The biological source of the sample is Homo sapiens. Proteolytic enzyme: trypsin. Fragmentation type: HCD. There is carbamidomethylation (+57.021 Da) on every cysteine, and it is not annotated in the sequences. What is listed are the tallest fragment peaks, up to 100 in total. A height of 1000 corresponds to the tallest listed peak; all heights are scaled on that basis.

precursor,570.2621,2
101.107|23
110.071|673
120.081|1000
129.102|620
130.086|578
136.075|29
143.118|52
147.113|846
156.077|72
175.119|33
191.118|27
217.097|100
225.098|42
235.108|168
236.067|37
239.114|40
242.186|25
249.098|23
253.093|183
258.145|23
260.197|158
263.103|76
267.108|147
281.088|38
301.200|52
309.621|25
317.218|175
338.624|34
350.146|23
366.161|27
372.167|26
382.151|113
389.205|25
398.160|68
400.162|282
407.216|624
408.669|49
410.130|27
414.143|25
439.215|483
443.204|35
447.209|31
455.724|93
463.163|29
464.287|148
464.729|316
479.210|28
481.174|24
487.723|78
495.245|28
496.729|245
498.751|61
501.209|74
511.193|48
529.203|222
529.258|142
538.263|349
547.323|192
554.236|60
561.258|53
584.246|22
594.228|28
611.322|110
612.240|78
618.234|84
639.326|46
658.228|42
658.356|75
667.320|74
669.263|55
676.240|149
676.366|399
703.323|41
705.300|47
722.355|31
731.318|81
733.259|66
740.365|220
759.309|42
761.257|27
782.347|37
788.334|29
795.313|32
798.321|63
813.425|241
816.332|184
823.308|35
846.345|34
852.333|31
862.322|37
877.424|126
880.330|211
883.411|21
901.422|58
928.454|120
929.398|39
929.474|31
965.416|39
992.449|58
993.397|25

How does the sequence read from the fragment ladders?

The precursor is at m/z 570.2621, its charge is 2+, and its neutral mass is 1138.510 Da.

From the C-terminus, the y series, with water plus one proton (19.018) as its origin:
y1 147.113: +128.095 = K
y2 260.197: +113.084 = L/I
y3 317.218: +57.021 = G
y4 464.287: +147.069 = F
y5 611.322: +147.035 = M(+15.99)
y6 740.365: +129.043 = E
y7 877.424: +137.059 = H
y8 992.449: +115.025 = D
What is left from the last y ion to MH+: 147.07 = F

b fragments, read from the N-terminus, starting with one proton (1.007):
b2 263.103: +262.096 = perhaps D + F, or M + M (order unknown)
b3 400.162: +137.059 = H
b4 529.203: +129.041 = E
b5 676.240: +147.037 = M(+15.99)
b6 823.308: +147.068 = F
b7 880.330: +57.022 = G
Taking water and the last b ion from MH+ leaves 241.18 = perhaps K + L/I (order unknown)

The peptide that matches is FDHEM[+15.9949]FGLK, with a calculated mass of 1138.512 Da. These steps cannot tell L from I.

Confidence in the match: almost certain
Fragment ions: y1 at 147.113 | y2 at 260.197 | y3 at 317.218 | y4 at 464.287 | y5 at 611.322 | y6 at 740.365 | y7 at 877.424 | y7++ at 439.215 | y8 at 992.449 | y8++ at 496.729 | b2 at 263.103 | b3 at 400.162 | b4 at 529.203 | b5 at 676.240 | b5++ at 338.624 | b6 at 823.308 | b7 at 880.330 | y1-H2O at 129.102 | y1-NH3 at 130.086 | y2-H2O at 242.186 | y5-CH4SO at 547.323 | y6-CH4SO at 676.366 | y6-H2O at 722.355 | y7-CH4SO at 813.425 | y7-CH4SO++ at 407.216 | y8-CH4SO at 928.454 | y8-CH4SO++ at 464.729 | y8-H2O++ at 487.723 | b3-H2O at 382.151 | b4-H2O at 511.193 | b5-CH4SO at 612.240 | b5-H2O at 658.228 | b6-CH4SO at 759.309 | b7-CH4SO at 816.332 | b7-H2O at 862.322 | a2 at 235.108 | a3 at 372.167 | a4 at 501.209 | a6 at 795.313 | a7 at 852.333 | precursor-CH4SO++ at 538.263 | precursor-H2O++ at 561.258 | internal DH-CO at 225.098 | internal HE-CO at 239.114 | internal HE-H2O at 249.098 | internal DH at 253.093 | internal HE at 267.108 | internal HEM[+15.9949] at 414.143 | internal EM[+15.9949]FG at 481.174 | immonium K at 101.107 | immonium H at 110.071 | immonium F at 120.081